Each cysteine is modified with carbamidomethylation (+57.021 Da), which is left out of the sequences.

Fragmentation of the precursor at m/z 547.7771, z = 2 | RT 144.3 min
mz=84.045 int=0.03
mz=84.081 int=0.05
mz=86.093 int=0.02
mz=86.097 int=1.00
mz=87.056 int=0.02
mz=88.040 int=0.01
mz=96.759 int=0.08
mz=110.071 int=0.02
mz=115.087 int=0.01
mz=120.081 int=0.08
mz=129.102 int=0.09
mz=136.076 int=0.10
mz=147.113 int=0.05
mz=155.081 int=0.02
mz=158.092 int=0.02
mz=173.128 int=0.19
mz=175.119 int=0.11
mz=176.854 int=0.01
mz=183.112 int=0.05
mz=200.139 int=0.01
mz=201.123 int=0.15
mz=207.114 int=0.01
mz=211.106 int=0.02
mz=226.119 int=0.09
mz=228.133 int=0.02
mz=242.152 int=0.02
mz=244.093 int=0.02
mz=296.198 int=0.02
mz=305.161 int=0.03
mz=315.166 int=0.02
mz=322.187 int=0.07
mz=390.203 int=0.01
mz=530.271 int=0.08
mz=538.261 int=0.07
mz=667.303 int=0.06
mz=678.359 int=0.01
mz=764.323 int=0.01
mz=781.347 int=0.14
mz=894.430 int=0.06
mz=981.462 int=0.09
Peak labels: {"86.097": "imm L/I", "173.128": "a2", "201.123": "b2", "781.347": "y6", "175.119": "y1", "981.462": "y8", "120.081": "imm F", "538.261": "y4", "322.187": "y2", "894.430": "y7", "667.303": "y5", "183.112": "b2-H2O", "84.045": "imm E-H2O", "305.161": "y2-NH3", "158.092": "y1-NH3", "296.198": "b3-H2O", "315.166": "internal SLN", "244.093": "internal NE", "87.056": "imm N", "228.133": "internal LN", "200.139": "internal LN-CO", "764.323": "y6-NH3"}
Call: ISLNESEFR (confidence 99%)
Modified residues: none
Theoretical neutral mass: 1093.5404 Da
Observed mass: 1093.540 Da

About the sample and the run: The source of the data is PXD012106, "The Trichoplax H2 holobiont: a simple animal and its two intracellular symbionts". Sample organism: Trichoplax sp. H2. Sample conditions: material: whole animals. The peptides come from proteins digested with trypsin. The fragmentation method was HCD, and the measurements were made on Q Exactive.